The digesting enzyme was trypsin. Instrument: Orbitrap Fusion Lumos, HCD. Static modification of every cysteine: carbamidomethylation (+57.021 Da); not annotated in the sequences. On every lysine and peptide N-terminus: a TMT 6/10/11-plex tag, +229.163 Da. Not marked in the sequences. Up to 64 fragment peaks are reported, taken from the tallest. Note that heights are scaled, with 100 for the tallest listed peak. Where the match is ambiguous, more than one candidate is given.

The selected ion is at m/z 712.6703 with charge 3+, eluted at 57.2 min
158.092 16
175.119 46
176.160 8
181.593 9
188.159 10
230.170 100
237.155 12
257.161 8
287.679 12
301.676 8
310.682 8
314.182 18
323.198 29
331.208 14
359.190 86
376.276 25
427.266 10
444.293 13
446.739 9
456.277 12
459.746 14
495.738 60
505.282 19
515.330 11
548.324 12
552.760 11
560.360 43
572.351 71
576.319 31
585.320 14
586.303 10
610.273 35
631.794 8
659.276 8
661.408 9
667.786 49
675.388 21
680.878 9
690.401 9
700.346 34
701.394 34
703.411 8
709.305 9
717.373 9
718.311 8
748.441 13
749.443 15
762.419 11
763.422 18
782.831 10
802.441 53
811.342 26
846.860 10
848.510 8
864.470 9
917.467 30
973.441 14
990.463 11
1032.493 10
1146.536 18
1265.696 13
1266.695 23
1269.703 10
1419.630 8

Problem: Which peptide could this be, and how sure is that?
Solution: SREDTGDNDDTEGAIGVR
Assignment confidence: 0.99

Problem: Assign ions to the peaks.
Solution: 175.119 is y(1) | 331.208 is y(3) | 444.293 is y(4) | 515.330 is y(5) | 572.351 is y(6) | 701.394 is y(7) | 802.441 is y(8) | 917.467 is y(9) | 1032.493 is y(10) | 1146.536 is y(11) | 1419.630 is y(14) | 237.155 is b(2)^2 | 301.676 is b(3)^2 | 717.373 is b(4) | 359.190 is b(4)^2 | 990.463 is b(7) | 495.738 is b(7)^2 | 552.760 is b(8)^2 | 610.273 is b(9)^2 | 667.786 is b(10)^2 | 718.311 is b(11)^2 | 782.831 is b(12)^2 | 811.342 is b(13)^2 | 846.860 is b(14)^2 | 158.092 is y(1)-NH3 | 257.161 is y(2)-NH3 | 314.182 is y(3)-NH3 | 427.266 is y(4)-NH3 | 456.277 is b(2)-NH3 | 585.320 is b(3)-NH3 | 700.346 is b(4)-NH3 | 973.441 is b(7)-NH3 | 659.276 is b(10)-NH3^2 | 709.305 is b(11)-H2O^2 | 230.170 is intact tag
Probably mixed in: TSSAVSTPSK, 2+, precursor 711.91. Ions: 376.276 is y(1) | 505.282 is b(3) | 560.360 is y(3) | 576.319 is b(4) | 661.408 is y(4) | 675.388 is b(5) | 748.441 is y(5) | 762.419 is b(6)